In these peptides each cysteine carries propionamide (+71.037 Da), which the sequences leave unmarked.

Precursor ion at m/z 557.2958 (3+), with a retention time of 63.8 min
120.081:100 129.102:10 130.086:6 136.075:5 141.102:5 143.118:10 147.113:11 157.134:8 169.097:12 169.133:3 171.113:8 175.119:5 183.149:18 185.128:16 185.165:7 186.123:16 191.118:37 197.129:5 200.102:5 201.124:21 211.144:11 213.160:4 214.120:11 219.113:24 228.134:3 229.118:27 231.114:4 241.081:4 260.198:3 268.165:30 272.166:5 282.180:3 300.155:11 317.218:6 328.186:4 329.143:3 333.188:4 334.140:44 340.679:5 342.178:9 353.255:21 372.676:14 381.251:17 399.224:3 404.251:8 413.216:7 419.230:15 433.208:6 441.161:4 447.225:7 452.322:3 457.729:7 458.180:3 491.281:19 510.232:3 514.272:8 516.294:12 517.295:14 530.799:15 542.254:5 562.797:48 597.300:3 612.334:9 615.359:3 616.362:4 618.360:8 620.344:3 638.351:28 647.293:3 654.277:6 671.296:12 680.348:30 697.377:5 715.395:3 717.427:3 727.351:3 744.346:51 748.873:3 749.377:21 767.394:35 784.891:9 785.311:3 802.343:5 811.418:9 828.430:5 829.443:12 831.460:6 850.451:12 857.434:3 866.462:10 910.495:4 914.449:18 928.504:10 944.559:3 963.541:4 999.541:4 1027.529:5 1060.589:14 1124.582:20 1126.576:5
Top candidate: FADIVPLGLPHM[Oxidation]TSR - secure
Molecular formula: C75H120N20O21S
Mass error: -0.1 ppm
Matched intensity: 49%
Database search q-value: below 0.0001
Precursor neutral mass: 1668.866 Da
Residues whose order the peaks leave open: F1-A2, M12-S14
Fragment ions: 120.08 immonium F, 744.35 y6, 562.80 y10++, 334.14 b3, 191.12 a2, 680.35 y6-CH4SO, 268.17 PLG internal, 219.11 b2, 1124.58 y10, 914.45 y8, 381.25 PLGL internal, 530.80 y10-CH4SO++, 419.23 a4, 1060.59 y10-CH4SO, 372.68 y6++, 850.45 y8-CH4SO, 300.16 ADI internal, 612.33 y11++, 514.27 y9++, 447.23 b4, 457.73 y8++, 1027.53 y9, 340.68 y6-CH4SO++, 175.12 y1, 328.19 DIV internal, 963.54 y9-CH4SO, 857.43 y7, 399.22 ADIV internal, 647.29 y5, 510.23 y4, 615.36 PLGLPH internal
Looks chimeric with: NVQAEEMVEFSSGLK (3+, m/z 556.60): 147.11 y1, 214.12 b2, 260.20 y2, 317.22 y3, 342.18 b3, 404.25 y4, 413.22 b4, 491.28 y5, 542.25 b5, 638.35 y6, 671.30 b6, 767.39 y7, 802.34 b7, 866.46 y8

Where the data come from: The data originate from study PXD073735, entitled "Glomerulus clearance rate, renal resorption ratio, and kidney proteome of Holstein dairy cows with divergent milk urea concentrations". Source organism: Bos taurus. Recorded for this sample: strain: German Holstein; material: kidney cortex and medulla; medium: total mixed ration, 15% crude protein. Cleaved with trypsin. Tandem mass spectra were obtained on Q Exactive HF.